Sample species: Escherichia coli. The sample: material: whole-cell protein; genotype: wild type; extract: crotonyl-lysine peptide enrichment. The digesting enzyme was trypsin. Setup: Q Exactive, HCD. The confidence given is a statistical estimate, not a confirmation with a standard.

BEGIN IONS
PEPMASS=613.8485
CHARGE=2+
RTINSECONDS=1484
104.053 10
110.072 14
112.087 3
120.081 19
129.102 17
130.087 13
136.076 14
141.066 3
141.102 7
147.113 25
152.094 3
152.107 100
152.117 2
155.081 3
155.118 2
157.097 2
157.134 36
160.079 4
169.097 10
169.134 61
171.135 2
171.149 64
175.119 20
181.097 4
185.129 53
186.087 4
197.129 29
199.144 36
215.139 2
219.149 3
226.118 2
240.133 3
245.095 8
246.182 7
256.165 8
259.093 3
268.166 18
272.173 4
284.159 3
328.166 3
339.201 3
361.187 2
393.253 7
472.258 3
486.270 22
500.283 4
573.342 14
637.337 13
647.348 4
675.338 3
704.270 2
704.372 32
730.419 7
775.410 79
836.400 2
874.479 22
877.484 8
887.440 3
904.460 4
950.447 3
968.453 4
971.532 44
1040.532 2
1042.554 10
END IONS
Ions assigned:
- 175.119: y_1 +R
- 500.283: y_3 +K(+68.03)E
- 647.348: y_4 +F
- 704.372: y_5 +G
- 775.410: y_6 +A
- 874.479: y_7 +V
- 971.532: y_8 +P
- 486.270: y_8(2+)
- 185.129: b_2 +AL
- 256.165: b_3 +A
- 157.134: a_2
- 268.166: int. APV
- 339.201: int. APVA
- 472.258: int. AGFK(+68.03)
- 112.087: Imm-R-17
- 120.081: Imm-F
Candidates:
1) ALAPVAGFK(+68.03)ER (confidence 0.90)
Mass error: +0.4 ppm
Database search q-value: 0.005
Protein match: N-acetylmuramoyl-L-alanine amidase AmiC (amiC, P63883)
Residues: 127-137
Specificity: one end was not made by the enzyme